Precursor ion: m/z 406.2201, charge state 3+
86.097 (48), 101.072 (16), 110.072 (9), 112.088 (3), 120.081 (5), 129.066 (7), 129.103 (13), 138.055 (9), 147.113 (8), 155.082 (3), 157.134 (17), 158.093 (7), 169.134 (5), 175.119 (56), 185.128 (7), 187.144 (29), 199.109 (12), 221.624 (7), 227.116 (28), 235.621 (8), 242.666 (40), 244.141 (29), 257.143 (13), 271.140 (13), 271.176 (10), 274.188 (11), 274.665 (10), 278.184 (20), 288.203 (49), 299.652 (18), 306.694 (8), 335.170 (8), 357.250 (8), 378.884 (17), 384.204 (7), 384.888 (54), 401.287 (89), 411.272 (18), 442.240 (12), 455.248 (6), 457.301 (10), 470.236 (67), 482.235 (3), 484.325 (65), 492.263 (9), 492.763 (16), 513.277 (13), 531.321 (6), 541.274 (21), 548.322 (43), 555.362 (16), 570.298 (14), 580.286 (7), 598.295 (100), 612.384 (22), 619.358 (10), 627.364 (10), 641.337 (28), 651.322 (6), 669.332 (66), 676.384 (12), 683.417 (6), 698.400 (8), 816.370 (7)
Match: SRPEAGAM[Oxidation]LLR
Conf.: near certain
Modified residues: oxidation on M8
Molecular formula: C50H89N17O16S
Error: -0.8 ppm
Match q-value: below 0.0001
Taxon: Frankia alni
Stretches of unproven order: S1-R2, P3-E4
Fragment matches:
  175.119 y1+
  288.203 y2+
  401.287 y3+
  548.322 y4+
  274.665 y4++
  619.358 y5+
  676.384 y6+
  244.141 b2+
  470.236 b4+
  235.621 b4++
  541.274 b5+
  271.140 b5++
  598.295 b6+
  299.652 b6++
  669.332 b7+
  335.170 b7++
  816.370 b8+
  158.093 y1-NH3+
  271.176 y2-NH3+
  484.325 y4-CH4SO+
  242.666 y4-CH4SO++
  555.362 y5-CH4SO+
  612.384 y6-CH4SO+
  683.417 y7-CH4SO+
  227.116 b2-NH3+
  580.286 b6-H2O+
  651.322 b7-H2O+
  442.240 a4+
  513.277 a5+
  570.298 a6+
  641.337 a7+
  384.888 precursor-CH4SO+++
  101.072 internal AG-CO
  129.066 internal AG
  86.097 imm L/I
  112.088 imm R-NH3

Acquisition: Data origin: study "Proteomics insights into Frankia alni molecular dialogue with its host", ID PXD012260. Source species: Frankia alni ACN14a. Sample details: strain: ACN14a. The digesting enzyme was trypsin. MS used: Q Exactive.